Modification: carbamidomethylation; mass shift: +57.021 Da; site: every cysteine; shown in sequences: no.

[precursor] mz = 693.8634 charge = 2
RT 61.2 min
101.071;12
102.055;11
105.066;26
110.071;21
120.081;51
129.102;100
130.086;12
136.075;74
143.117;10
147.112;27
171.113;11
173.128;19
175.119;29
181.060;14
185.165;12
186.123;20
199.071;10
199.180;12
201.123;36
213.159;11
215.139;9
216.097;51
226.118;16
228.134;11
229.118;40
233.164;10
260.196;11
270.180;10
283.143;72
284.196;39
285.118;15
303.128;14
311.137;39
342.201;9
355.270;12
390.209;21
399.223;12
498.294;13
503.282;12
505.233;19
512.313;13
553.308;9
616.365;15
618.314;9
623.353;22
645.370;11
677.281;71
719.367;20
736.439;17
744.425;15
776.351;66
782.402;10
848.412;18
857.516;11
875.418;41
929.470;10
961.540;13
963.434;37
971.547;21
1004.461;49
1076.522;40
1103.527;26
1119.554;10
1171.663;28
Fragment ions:
175.12,y1 +R
390.21,y4 +SAG
505.23,y5 +D
677.28,y7 +GD
776.35,y8 +V
875.42,y9 +V
1004.46,y10 +E
1103.53,y11 +V
171.11,b2 +LG
284.20,b3 +I
512.31,b5 +VE
143.12,a2
216.10,int(SAG)
270.18,int(GIV)
342.20,int(IVE)
399.22,int(GIVE)
102.06,imm(E)
Suggested sequence: LGIVEVVGDDSAGR
Assignment confidence: 0.99
Modified residues: none | Precursor error: -2.0 ppm | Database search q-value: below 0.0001 | Protein match: Rho GTPase-activating protein 1 (A0A7M7GEE6) | Taxon: Nasonia vitripennis | Order taken from the database: L1-G2, G8-D9, S11-G13

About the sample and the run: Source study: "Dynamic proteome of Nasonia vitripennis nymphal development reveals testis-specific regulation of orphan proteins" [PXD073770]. Organism: Nasonia vitripennis. Proteolysis was carried out with trypsin. Instrument for these spectra: Q Exactive HF.